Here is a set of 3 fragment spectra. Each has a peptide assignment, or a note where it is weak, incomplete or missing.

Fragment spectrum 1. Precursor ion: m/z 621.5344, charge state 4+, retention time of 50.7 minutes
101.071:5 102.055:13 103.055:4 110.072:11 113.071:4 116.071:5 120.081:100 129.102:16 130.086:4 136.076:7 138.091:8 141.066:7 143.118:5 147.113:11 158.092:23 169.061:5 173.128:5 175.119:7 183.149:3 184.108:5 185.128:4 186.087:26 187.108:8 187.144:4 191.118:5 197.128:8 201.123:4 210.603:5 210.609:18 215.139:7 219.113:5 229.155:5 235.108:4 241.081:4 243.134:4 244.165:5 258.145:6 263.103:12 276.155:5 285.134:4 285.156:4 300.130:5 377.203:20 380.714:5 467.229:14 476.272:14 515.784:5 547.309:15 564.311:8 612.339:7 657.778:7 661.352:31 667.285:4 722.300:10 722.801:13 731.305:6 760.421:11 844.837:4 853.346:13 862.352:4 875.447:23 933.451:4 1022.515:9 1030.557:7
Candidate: NANFTGEHFADQEFDVNAVTEK (firm, 99%)
Explained peaks: 147.113: y1, 276.155: y2, 377.203: y3, 476.272: y4, 547.309: y5, 661.352: y6, 760.421: y7, 380.714: y7^2, 875.447: y8, 1022.515: y9, 186.087: b2, 300.130: b3, 731.305: b13^2, 862.352: b15^2, 129.102: y1-H2O, 130.086: y1-NH3, 258.145: y2-H2O, 169.061: b2-NH3, 657.778: b12-H2O^2, 722.300: b13-H2O^2, 158.092: a2, 173.128: internal VT-CO, 191.118: internal FA-CO, 201.123: internal VT, 219.113: internal FA, 235.108: internal FD-CO, 263.103: internal FD, 285.134: internal HF, 285.156: internal VNA, 101.071: immonium Q, 102.055: immonium E, 110.072: immonium H, 120.081: immonium F, 722.801: b13-H2O^2 iso1

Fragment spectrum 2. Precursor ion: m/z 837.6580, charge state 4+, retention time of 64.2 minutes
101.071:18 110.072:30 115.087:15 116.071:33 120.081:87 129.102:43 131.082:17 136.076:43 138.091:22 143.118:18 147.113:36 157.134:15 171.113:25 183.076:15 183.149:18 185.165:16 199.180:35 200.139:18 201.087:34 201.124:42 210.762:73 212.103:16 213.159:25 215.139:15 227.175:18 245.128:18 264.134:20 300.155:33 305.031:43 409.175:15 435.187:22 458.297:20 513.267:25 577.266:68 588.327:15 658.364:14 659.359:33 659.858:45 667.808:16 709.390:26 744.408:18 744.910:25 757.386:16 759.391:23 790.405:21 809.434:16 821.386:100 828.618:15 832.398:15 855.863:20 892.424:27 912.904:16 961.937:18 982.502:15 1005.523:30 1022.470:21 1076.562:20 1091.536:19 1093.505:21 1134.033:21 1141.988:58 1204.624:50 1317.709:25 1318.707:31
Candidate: SAIANAEHNYEMDANNLVVSQAFVDEGPTLK (tentative, 60%) or other (tentative, 40%)
Explained peaks: 147.113: y1, 458.297: y4, 759.391: y7, 1005.523: y9, 1076.562: y10, 1204.624: y11, 129.102: y1-H2O, 131.082: a2, 101.071: immonium Q, 110.072: immonium H, 120.081: immonium F, 136.076: immonium Y

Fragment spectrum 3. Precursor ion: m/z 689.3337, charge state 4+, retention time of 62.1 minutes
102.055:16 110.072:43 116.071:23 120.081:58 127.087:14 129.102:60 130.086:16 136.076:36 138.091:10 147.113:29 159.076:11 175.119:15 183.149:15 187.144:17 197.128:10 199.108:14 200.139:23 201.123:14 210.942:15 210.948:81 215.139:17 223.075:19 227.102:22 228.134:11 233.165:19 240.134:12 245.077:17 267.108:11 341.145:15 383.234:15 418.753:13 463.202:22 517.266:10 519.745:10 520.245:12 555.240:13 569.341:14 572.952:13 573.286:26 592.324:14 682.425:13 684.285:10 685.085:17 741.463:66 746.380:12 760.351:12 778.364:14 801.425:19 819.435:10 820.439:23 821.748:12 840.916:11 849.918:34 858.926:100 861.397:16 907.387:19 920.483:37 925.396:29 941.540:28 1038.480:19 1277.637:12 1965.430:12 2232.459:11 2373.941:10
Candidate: EKYDELM(ox)LPENVDELTFSSTHLK (good, 90%)
Explained peaks: 147.113: y1, 819.435: y7, 920.483: y8, 1277.637: y11, 858.926: y15^2, 572.952: y15^3, 778.364: b6, 925.396: b7, 463.202: b7^2, 1038.480: b8, 519.745: b8^2, 129.102: y1-H2O, 130.086: y1-NH3, 801.425: y7-H2O, 849.918: y15-H2O^2, 240.134: b2-H2O, 760.351: b6-H2O, 861.397: b7-CH4SO, 907.387: b7-H2O, 102.055: a1, 187.144: internal LT-CO, 197.128: internal LT-H2O, 199.108: internal PE-CO, 215.139: internal LT, 227.102: internal PE, 245.077: internal DE, 341.145: internal PEN, 555.240: internal PENVD, 684.285: internal PENVDE, 110.072: immonium H, 120.081: immonium F, 136.076: immonium Y, 520.245: b8^2 iso1

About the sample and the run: The sample is from Bacillus subtilis subsp. subtilis str. 168. Whole-cell crosslinking mass spectrometry maps protein-protein interactions in Bacillus subtilis. Cells were crosslinked in suspension with the cleavable crosslinker DSSO, lysed, and this dataset covers the cell debris (insoluble) proteome, digested, enriched and fractionated by strong cation exchange and peptide size exclusion chromatography. Interactions were used to validate AlphaFold-Multimer structural models. The sample was digested using trypsin. The spectra were recorded on Q Exactive HF.